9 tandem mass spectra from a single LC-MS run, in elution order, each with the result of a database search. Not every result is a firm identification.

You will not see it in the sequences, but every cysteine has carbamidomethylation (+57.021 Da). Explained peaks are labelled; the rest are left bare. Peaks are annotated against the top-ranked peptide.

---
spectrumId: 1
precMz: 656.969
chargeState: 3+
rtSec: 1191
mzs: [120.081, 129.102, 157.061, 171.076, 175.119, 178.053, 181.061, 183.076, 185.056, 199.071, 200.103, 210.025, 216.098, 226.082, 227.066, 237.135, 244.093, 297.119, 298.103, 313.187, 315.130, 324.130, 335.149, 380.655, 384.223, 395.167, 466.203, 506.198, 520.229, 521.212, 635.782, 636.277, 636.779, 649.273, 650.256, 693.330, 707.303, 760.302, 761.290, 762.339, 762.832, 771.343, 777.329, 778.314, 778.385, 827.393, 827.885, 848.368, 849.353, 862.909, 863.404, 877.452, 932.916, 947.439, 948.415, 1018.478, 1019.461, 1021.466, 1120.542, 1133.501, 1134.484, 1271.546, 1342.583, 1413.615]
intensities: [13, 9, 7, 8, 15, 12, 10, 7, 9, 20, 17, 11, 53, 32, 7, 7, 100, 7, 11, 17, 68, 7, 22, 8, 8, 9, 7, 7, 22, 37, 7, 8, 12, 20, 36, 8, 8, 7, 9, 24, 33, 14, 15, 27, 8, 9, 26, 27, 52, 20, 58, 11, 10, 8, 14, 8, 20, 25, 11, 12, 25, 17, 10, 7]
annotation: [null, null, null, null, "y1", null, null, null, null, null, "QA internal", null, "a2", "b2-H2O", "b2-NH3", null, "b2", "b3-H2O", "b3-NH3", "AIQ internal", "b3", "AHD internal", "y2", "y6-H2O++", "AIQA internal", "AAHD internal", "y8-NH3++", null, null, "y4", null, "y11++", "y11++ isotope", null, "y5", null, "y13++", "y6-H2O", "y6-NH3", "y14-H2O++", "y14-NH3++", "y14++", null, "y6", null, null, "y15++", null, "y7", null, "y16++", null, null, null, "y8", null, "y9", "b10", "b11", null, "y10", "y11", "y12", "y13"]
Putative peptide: NEAIQAAHDAVAQEGQ[Deamidated]CR, probability 0.85; alternatively NEAIQAAHDAVAQ[Deamidated]EGQCR, probability 0.10
Positional isomers that this scan does not fully resolve.
Calculated monoisotopic mass: 1967.8756 Da
Explained intensity: 74%
Neutral mass: 1967.885 Da

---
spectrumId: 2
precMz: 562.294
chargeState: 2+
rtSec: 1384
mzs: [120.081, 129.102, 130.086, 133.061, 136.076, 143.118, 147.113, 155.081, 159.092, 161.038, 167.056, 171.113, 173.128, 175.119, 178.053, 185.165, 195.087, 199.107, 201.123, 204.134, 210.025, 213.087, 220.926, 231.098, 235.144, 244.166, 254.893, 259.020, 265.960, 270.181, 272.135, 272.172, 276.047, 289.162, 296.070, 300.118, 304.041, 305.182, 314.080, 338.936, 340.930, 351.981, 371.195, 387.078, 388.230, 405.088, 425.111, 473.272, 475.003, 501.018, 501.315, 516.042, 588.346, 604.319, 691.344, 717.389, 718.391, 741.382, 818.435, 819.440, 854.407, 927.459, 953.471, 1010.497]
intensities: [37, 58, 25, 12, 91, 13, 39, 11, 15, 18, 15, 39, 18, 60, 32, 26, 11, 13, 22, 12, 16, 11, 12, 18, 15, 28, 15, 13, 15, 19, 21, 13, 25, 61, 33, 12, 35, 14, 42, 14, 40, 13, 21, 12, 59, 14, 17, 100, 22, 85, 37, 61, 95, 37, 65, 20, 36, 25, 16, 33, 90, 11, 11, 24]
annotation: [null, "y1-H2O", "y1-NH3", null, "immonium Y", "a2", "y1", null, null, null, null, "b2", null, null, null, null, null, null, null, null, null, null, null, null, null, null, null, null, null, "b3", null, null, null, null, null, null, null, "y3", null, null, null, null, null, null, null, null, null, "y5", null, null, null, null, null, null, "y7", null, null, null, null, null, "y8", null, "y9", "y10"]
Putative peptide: LGVYSMPAGTK, probability 0.99
Calculated monoisotopic mass: 1122.5743 Da
Explained intensity: 30%
Neutral mass: 1122.573 Da

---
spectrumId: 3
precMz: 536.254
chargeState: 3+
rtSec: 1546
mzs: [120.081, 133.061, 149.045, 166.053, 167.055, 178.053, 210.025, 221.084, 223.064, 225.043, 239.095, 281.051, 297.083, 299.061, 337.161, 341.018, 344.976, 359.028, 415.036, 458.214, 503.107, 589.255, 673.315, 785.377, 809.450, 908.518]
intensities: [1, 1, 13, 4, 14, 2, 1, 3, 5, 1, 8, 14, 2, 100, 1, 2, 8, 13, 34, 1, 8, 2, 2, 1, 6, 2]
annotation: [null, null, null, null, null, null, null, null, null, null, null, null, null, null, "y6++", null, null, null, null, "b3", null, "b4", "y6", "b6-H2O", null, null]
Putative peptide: RWDMLTEPDGQEK isolated at M+2, probability 0.75; alternatively something unlisted, probability 0.25
Neutral mass: 1605.740 Da (M+2 peak)

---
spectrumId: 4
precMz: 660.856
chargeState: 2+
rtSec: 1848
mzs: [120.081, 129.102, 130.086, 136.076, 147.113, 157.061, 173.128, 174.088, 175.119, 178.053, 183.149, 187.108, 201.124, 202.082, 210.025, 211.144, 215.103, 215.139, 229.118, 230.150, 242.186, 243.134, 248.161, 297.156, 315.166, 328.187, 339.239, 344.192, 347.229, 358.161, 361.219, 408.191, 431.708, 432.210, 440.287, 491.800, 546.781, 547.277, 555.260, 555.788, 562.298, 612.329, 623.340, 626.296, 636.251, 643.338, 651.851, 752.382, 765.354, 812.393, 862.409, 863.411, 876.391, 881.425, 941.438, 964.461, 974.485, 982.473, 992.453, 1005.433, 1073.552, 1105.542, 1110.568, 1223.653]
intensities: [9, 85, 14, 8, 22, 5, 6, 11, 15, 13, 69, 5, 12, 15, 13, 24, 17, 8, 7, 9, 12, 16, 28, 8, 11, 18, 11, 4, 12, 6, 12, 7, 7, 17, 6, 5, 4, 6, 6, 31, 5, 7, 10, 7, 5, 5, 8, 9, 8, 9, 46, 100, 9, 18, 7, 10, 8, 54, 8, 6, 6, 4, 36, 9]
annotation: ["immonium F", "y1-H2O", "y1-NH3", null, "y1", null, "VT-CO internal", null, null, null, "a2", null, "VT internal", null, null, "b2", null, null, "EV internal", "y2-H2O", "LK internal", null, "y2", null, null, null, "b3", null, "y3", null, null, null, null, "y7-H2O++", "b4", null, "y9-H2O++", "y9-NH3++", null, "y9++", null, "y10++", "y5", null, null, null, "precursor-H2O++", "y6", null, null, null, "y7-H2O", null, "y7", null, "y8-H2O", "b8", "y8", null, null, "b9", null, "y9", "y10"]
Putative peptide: PLKTEEFEVTK, probability 0.99
Calculated monoisotopic mass: 1319.6973 Da
Explained intensity: 67%
Neutral mass: 1319.697 Da

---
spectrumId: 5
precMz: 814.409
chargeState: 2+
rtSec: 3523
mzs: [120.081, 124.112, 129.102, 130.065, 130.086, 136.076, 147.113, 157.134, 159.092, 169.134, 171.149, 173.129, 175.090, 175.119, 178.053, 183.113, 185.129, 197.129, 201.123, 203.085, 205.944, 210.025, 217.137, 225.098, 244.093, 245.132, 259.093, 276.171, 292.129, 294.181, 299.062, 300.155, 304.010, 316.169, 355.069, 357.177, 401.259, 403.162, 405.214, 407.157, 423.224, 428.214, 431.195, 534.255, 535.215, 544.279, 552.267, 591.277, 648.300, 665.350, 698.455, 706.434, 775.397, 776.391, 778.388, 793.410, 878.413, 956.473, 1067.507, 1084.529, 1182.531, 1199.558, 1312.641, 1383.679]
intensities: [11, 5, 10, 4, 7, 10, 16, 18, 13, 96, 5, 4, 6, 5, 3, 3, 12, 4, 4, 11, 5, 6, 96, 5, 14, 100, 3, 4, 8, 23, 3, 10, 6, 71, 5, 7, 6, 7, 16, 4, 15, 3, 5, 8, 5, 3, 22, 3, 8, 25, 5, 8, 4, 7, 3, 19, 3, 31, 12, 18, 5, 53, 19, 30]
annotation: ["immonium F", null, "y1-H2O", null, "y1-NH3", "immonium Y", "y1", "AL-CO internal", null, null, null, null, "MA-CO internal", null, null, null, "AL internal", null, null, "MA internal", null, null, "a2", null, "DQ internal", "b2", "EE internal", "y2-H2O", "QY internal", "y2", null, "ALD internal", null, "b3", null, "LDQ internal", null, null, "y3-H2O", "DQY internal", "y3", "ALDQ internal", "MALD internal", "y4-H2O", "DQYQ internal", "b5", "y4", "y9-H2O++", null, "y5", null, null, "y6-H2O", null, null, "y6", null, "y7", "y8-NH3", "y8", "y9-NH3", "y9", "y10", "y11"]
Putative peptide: LMALDQYQLEEFK, probability 0.99
Calculated monoisotopic mass: 1626.7963 Da
Explained intensity: 77%
Neutral mass: 1626.803 Da

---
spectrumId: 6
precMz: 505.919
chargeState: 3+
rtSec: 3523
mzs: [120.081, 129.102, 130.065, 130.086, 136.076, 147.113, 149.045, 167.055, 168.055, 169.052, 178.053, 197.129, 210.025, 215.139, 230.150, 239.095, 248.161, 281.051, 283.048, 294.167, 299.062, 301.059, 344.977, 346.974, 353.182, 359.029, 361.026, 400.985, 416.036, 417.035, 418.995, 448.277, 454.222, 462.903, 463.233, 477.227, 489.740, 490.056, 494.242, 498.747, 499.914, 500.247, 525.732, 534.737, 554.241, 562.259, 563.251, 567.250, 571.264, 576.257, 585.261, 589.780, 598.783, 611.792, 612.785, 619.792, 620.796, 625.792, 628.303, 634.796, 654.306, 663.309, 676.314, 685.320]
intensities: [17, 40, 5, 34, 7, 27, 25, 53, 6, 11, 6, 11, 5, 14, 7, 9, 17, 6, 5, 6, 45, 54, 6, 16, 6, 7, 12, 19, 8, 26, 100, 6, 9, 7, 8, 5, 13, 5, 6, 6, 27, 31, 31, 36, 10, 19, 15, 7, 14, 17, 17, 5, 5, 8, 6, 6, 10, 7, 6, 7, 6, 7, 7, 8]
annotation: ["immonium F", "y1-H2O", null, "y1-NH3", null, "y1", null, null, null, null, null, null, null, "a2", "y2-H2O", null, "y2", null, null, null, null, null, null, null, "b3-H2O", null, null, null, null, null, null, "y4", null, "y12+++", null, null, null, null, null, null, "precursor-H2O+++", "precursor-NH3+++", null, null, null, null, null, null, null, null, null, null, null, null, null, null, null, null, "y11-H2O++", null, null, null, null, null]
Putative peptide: ELQLQGFVDTVTK, carrying a calcium ion in place of two protons (+37.947 Da) at an undetermined site, probability 0.40; alternatively something unlisted, probability 0.60
Neutral mass: 1514.735 Da

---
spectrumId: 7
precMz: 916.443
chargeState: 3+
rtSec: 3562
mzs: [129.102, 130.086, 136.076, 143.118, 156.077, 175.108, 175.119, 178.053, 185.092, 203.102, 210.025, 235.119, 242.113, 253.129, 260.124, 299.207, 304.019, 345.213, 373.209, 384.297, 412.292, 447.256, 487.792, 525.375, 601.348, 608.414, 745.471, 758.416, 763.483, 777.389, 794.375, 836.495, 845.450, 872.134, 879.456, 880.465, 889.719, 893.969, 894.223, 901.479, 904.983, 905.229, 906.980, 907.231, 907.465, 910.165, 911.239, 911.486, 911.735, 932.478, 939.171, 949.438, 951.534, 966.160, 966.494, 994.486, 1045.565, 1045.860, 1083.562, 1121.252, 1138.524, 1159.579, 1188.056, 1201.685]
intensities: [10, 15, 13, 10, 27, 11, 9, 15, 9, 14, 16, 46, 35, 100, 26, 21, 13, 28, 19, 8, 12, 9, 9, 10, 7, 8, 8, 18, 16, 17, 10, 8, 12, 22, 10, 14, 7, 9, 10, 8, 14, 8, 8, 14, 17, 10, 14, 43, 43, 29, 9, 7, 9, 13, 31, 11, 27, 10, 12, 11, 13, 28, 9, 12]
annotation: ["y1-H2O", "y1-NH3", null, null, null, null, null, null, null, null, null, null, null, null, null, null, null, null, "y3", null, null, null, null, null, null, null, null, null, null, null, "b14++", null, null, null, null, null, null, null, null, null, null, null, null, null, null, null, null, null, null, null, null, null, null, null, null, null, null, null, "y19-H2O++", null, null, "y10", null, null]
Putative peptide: ECDGTPIKEDTLIDKLNENSTPEK isolated at M+1, probability 0.30; alternatively something unlisted, probability 0.70
Neutral mass: 2746.307 Da (M+1 peak)

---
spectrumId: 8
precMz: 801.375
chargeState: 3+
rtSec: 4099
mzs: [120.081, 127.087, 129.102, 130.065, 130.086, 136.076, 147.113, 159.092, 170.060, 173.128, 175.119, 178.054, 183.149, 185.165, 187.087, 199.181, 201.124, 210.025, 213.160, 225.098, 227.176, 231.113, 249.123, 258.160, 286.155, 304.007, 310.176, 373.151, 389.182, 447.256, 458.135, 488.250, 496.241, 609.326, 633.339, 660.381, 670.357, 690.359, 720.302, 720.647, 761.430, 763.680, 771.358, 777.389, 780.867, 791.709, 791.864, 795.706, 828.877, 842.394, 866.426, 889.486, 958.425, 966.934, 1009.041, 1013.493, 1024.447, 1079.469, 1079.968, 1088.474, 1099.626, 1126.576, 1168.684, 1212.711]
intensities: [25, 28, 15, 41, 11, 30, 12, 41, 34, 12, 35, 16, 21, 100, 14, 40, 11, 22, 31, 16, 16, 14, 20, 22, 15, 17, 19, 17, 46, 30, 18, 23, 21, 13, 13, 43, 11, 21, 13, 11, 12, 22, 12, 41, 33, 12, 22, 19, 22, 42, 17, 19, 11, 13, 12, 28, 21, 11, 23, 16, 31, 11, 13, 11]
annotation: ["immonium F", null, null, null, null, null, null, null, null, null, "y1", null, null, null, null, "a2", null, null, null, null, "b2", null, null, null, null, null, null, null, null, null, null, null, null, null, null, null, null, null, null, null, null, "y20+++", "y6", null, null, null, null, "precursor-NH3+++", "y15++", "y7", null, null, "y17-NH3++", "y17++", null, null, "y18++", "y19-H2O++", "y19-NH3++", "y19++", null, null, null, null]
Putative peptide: LLQDEFPGIPSPLDAAVECHR + a calcium ion in place of two protons (+37.947 Da) (site open), probability 0.40; alternatively something unlisted, probability 0.60
Neutral mass: 2401.103 Da

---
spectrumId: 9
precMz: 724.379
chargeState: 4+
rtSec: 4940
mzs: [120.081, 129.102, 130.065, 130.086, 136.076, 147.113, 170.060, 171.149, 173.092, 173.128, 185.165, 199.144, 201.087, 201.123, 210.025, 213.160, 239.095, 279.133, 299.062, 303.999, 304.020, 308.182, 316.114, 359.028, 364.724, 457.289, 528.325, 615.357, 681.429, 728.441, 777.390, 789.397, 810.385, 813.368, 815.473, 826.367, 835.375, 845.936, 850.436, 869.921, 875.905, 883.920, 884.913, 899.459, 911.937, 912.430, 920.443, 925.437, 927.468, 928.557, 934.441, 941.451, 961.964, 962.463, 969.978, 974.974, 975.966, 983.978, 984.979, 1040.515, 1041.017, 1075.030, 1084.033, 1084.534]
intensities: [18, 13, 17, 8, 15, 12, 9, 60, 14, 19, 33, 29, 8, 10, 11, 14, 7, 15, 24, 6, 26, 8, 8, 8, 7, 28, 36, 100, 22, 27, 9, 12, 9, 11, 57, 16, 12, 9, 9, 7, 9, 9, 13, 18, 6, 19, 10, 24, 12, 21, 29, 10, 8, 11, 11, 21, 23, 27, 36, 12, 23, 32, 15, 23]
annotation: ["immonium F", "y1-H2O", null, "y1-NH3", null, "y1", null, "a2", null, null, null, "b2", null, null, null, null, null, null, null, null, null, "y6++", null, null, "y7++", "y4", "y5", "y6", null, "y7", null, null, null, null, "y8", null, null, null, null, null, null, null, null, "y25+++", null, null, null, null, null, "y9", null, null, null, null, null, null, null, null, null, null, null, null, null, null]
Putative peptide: VVFGPELVSLGPEEQFTVLSLSAGRPK with a calcium ion in place of two protons (+37.947 Da) (unlocalised), probability 0.40; alternatively something unlisted, probability 0.60
Neutral mass: 2893.487 Da

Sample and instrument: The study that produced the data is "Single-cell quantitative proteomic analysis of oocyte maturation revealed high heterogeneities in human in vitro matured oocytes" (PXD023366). Organism of origin: Homo sapiens. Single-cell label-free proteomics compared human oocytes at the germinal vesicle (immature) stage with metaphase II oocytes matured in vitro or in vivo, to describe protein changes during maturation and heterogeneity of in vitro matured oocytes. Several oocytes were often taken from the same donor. Single oocytes lysed in RapiGest, reduced with DTT, alkylated with iodoacetamide, digested with trypsin, desalted on StageTips; label-free LC-MS/MS on a Q Exactive HF. The sample: material: oocyte (single cell); time: germinal vesicle stage; treatment: none (immature). enzyme=trypsin. The mass spectrometer used was Q Exactive HF, with HCD as the fragmentation method.